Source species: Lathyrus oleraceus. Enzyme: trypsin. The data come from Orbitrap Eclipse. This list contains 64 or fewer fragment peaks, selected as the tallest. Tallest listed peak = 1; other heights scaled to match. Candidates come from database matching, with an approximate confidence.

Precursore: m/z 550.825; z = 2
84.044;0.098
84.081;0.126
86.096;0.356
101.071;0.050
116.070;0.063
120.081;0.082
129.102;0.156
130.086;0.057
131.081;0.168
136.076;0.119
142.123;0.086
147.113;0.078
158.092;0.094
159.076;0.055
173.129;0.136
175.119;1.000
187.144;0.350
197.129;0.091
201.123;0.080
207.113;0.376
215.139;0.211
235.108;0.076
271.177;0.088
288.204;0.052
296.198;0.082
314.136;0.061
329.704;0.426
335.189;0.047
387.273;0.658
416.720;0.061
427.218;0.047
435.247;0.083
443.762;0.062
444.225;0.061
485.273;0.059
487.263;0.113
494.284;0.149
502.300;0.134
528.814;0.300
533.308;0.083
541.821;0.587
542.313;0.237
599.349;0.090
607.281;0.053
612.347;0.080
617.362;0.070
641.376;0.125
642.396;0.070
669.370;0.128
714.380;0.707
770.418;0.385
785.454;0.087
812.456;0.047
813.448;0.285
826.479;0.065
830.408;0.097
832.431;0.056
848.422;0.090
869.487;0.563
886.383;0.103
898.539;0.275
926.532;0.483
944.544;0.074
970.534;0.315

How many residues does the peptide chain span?
The peptide has 9 residues.

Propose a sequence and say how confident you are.
LTVERDVIR - firm, 99%

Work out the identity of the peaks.
175.119 y(1) +R; 288.204 y(2) +I; 387.273 y(3) +V; 502.300 y(4) +D; 329.704 y(5)²⁺ +R; 443.762 y(7)²⁺ +VE; 494.284 y(8)²⁺ +T; 215.139 b(2) +LT; 599.349 b(5) +VER; 714.380 b(6) +D; 813.448 b(7) +V; 926.532 b(8) +I; 158.092 y(1)-NH3; 271.177 y(2)-NH3; 485.273 y(4)-NH3; 641.376 y(5)-NH3; 770.418 y(6)-NH3; 869.487 y(7)-NH3; 435.247 y(7)-NH3²⁺; 970.534 y(8)-NH3; 197.129 b(2)-H2O; 296.198 b(3)-H2O; 187.144 a(2); 785.454 a(7); 898.539 a(8); 541.821 prec-H2O²⁺; 542.313 prec-NH3²⁺; 173.129 int TV-CO; 201.123 int TV; 84.044 Imm-E-H2O; 86.096 Imm-L/I